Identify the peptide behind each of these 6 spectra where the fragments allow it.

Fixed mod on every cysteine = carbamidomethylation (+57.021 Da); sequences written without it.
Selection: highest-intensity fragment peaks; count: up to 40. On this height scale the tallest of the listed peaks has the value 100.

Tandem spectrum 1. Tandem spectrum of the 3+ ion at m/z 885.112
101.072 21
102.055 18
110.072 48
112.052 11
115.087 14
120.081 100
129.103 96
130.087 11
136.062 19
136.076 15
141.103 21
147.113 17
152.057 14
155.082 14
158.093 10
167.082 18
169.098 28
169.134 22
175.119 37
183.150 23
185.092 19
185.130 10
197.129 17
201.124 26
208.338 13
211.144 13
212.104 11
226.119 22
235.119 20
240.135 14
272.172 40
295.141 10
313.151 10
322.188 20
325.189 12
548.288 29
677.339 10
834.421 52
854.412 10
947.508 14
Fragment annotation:
147.11  y1 +K
834.42  y8
947.51  y9 +I
129.10  y1-18
130.09  y1-17
201.12  y2-17
102.06  imm. E
110.07  imm. H
136.08  imm. Y
Best hit: KLTDYKSS[Phospho]PHVEAAVIPETTSTAK (long shot, 25%); or KLTDY[Phospho]KSSPHVEAAVIPETTSTAK (long shot, 20%); or KLTDYKS[Phospho]SPHVEAAVIPETTSTAK (long shot, 5%)

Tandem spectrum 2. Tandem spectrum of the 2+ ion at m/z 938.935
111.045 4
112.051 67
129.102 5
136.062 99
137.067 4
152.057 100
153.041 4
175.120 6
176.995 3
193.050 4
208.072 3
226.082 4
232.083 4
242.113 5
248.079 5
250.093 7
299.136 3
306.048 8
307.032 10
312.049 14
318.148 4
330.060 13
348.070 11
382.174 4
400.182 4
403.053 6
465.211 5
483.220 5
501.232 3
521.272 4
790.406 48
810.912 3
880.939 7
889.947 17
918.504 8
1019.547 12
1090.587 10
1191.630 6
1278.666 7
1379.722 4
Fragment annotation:
175.12  y1 +R
521.27  y5
790.41  y8 +PTA
918.50  y9 +K
1019.55  y10 +T
1090.59  y11 +A
1191.63  y12 +T
1278.67  y13 +S
1379.72  y14 +T
810.91  y17-98(2+)
242.11  b3-98
299.14  b4-98
400.18  b5-98
501.23  b6-98
889.95  parent-98(2+)
Best hit: SAT[Phospho]GTTSTATKPTASSATR (toss-up, 40%); or SATGT[Phospho]TSTATKPTASSATR (long shot, 25%); or S[Phospho]ATGTTSTATKPTASSATR (long shot, 25%)

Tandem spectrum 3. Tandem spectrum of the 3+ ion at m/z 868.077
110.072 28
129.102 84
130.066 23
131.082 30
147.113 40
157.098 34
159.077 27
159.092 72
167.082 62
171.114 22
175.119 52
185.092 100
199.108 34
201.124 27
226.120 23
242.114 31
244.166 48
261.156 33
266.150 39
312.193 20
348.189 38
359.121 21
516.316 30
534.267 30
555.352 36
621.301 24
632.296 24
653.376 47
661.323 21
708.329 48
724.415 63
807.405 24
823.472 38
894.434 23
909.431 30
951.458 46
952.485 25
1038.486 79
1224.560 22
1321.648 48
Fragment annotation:
147.11  y1 +K
261.16  y2 +N
131.08  y2(2+)
348.19  y3 +S
534.27  y4 +W
621.30  y5 +S
708.33  y6 +S
807.41  y7 +V
894.43  y8 +S
951.46  y9 +G
1038.49  y10 +S
1321.65  y13 +PSV
661.32  y13(2+)
129.10  y1-18
632.30  b12-18(2+)
312.19  internal-PTL
159.09  imm. W
Best hit: WGAKS[Phospho]PTLSATTPSVSGSVSSWSNK (likely, 65%); or WGAKSPT[Phospho]LSATTPSVSGSVSSWSNK (long shot, 5%); or WGAKSPTLS[Phospho]ATTPSVSGSVSSWSNK (long shot, 5%); or WGAKSPTLSATT[Phospho]PSVSGSVSSWSNK (long shot, 5%)

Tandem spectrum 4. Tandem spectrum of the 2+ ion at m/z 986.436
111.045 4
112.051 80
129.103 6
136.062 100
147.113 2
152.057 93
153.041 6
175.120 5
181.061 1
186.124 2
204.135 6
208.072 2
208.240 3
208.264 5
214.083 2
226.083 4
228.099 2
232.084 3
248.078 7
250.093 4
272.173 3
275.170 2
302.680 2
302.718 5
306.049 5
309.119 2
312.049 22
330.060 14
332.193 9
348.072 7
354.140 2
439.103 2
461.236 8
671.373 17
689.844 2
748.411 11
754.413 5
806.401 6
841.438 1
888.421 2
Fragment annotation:
147.11  y1 +K
204.14  y2 +G
275.17  y3 +A
332.19  y4 +G
461.24  y5 +E
671.37  y7 +PI
129.10  y1-18
186.12  y2-18
754.41  y8-98
841.44  y9-98
214.08  b3-18
Best hit: GSSSAGGTSGNVAST[Phospho]PIEGAGK (likely, 75%); or GSSSAGGTSGNVAS[Phospho]TPIEGAGK (long shot, 10%)

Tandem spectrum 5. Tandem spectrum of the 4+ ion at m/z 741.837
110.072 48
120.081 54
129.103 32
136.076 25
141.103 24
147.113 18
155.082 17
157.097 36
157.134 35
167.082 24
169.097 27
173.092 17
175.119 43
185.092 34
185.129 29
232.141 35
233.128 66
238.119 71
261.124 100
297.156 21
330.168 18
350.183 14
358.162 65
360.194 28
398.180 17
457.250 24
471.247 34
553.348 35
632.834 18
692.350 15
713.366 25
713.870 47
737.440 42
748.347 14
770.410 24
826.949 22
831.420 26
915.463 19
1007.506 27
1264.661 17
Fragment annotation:
175.12  y1 +R
553.35  y5
737.44  y7 +PS
1264.66  y12-98
632.83  y12-98(2+)
831.42  y15-98(2+)
915.46  y17-98(2+)
1007.51  y19-98(2+)
360.19  internal-PYV
398.18  internal-PYH
110.07  imm. H
136.08  imm. Y
Best hit: ASS[Phospho]PAPYVPSPAPYHPHSHS[Phospho]PSPAPLR (toss-up, 40%); or AS[Phospho]SPAPYVPSPAPYHPHSHS[Phospho]PSPAPLR (long shot, 15%); or ASS[Phospho]PAPYVPSPAPYHPHS[Phospho]HSPSPAPLR (long shot, 10%); or ASSPAPYVPS[Phospho]PAPYHPHSHS[Phospho]PSPAPLR (long shot, 5%)

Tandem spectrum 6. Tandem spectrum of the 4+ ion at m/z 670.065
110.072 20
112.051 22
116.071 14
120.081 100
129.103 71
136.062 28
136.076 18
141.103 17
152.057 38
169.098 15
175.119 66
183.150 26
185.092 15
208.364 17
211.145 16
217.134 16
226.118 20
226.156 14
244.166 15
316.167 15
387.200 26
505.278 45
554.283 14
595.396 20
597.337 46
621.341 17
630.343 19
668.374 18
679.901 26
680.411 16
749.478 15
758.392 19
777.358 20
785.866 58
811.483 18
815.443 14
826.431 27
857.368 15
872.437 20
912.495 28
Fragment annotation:
175.12  y1 +R
387.20  y3 +PD
597.34  y5 +PI
668.37  y6 +A
815.44  y7 +F
912.50  y8 +P
505.28  y9(2+) +P
554.28  b5-18
785.87  b17-98(2+)
226.12  internal-AGP
316.17  internal-PFA
120.08  imm. F
Best hit: RGSRDAGPLS[Phospho]AGSSSSDPPFAPIPDR (toss-up, 45%); or RGS[Phospho]RDAGPLSAGSSSSDPPFAPIPDR (long shot, 20%); or RGSRDAGPLSAGS[Phospho]SSSDPPFAPIPDR (long shot, 5%); or RGSRDAGPLSAGSS[Phospho]SSDPPFAPIPDR (long shot, 5%)

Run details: The sample was prepared from Neurospora crassa. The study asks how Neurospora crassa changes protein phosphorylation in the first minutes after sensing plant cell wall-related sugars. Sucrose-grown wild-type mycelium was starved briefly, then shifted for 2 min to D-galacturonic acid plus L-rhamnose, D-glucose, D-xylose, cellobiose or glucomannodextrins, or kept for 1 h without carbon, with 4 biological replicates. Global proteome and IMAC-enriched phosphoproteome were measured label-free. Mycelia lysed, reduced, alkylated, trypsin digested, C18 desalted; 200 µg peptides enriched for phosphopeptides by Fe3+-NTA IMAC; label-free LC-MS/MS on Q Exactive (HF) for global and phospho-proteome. Cleaved with trypsin.